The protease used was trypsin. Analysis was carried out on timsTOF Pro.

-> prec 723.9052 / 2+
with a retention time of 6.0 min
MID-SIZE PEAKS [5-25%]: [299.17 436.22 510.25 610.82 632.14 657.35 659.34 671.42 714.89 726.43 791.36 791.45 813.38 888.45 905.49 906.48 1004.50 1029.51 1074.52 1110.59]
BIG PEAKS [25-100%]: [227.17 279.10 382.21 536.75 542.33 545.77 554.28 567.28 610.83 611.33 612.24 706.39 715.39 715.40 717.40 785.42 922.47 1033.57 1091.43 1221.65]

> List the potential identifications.
1. LILANHQDKPAAR (0.99)

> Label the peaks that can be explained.
  542.33 y5
  922.47 y8
  610.83 y11(2+)
  227.17 b2
  554.28 y10(2+)
  1033.57 b9
  785.42 y7
  715.40 precursor-17(2+)
  545.77 y10-17(2+)
  436.22 LANH internal
  299.17 LAN internal
  888.45 b8-17
  657.35 y6
  510.25 y9-17(2+)
  905.49 b8